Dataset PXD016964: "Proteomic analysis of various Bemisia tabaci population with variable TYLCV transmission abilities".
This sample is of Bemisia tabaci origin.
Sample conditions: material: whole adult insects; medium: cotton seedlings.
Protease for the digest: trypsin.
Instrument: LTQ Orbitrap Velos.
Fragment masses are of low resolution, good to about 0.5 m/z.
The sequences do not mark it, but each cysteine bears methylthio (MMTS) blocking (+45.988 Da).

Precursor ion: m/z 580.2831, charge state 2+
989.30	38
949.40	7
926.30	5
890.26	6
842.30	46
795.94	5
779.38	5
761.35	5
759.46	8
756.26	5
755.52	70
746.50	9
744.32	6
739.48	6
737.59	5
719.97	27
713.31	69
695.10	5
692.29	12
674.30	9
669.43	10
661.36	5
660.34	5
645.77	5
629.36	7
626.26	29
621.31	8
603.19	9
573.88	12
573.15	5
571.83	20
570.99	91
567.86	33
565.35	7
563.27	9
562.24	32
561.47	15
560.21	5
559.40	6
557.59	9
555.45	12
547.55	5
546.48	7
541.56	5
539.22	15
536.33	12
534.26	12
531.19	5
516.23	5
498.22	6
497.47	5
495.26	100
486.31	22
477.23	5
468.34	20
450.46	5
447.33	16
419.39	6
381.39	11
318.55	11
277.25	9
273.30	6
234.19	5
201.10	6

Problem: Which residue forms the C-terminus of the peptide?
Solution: Lysine [K].

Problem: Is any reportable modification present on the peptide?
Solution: Modifications to report: none.

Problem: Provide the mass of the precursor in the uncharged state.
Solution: 1158.552 Da [(m/z − 1.00728) × 2].

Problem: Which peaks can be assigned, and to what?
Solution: [(234.19, "y2 +SK"), (381.39, "y3 +F"), (468.34, "y4 +S"), (539.22, "y5 +A"), (626.26, "y6 +S"), (713.31, "y7 +S"), (842.30, "y8 +E"), (989.30, "y9 +F"), (495.26, "y9 2+"), (447.33, "b4"), (534.26, "b5 +S"), (621.31, "b6 +S"), (692.29, "b7 +A"), (779.38, "b8 +S"), (926.30, "b9 +F"), (486.31, "y9-H2O 2+"), (516.23, "b5-H2O"), (603.19, "b6-H2O"), (674.30, "b7-H2O"), (761.35, "b8-H2O"), (570.99, "precursor-H2O 2+")]

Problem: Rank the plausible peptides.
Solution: GLFESSASFSK, confident, 99%

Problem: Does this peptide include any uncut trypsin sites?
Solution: There are none.

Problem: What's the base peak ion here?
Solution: For m/z 495.26, the assignment is y9 2+: the last 9 residues (FESSASFSK), charge 2+.